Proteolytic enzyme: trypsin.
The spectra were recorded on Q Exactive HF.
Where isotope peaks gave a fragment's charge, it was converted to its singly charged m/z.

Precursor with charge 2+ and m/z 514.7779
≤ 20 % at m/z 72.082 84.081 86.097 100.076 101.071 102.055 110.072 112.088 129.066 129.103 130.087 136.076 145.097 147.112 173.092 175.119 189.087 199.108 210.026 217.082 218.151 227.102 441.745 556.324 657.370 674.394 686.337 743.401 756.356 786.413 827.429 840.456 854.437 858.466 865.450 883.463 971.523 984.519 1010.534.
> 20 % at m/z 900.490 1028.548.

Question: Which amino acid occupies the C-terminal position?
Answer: Arginine (R).

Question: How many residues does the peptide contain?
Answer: 9 residues in total.

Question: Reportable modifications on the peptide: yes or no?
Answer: Nope.

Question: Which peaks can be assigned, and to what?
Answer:
mz,ion
175.119,y1
674.394,y5
900.490,y7
971.523,y8
129.066,b2
854.437,b8
556.324,y4-NH3
657.370,y5-NH3
786.413,y6-NH3
883.463,y7-NH3
441.745,y7-H2O²⁺
101.071,a2
1028.548,prec
86.097,Imm-L/I
102.055,Imm-E
112.088,Imm-R-NH3

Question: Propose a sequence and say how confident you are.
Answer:
1. GAPETIRER, 99%

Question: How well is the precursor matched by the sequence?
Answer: With a calculated m/z of 514.7778, the error comes to +0.2 ppm.